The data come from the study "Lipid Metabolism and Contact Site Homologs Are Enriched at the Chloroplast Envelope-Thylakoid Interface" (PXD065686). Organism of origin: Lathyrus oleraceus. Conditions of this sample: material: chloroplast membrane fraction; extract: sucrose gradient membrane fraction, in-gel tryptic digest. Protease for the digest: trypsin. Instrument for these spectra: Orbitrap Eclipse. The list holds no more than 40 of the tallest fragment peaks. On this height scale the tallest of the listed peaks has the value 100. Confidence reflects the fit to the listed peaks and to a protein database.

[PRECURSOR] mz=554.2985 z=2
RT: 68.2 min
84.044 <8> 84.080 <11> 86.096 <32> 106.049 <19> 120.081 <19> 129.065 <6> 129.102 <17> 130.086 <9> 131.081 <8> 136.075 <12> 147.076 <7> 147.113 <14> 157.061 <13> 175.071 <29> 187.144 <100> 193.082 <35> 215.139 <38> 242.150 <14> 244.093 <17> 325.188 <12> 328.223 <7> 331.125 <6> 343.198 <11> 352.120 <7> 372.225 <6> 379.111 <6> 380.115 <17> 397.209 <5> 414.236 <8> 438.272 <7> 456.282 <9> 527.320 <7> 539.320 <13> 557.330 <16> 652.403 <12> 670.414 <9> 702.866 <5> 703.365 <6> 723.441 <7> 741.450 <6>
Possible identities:
1) TIIQTLASSSS (99%)
Mods: none | Elemental formula: C46H82N12O19 | Precursor mass error: +0.5 ppm | Matched intensity: 66% | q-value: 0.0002 | Protein's organism: Pisum sativum | Order not fixed by the main ion series: T1-I2
Marked peaks: y1 = 106.049 | y2 = 193.082 | b2 = 215.139 | b3 = 328.223 | b4 = 456.282 | b5 = 557.330 | b6 = 670.414 | b7 = 741.450 | y2-H2O = 175.071 | b4-H2O = 438.272 | b5-H2O = 539.320 | b6-H2O = 652.403 | b7-H2O = 723.441 | a2 = 187.144 | int. IQ = 242.150 | int. IQT-H2O = 325.188 | int. IQT = 343.198 | int. QTLA = 414.236 | imm Q-NH3 = 84.044 | imm L/I = 86.096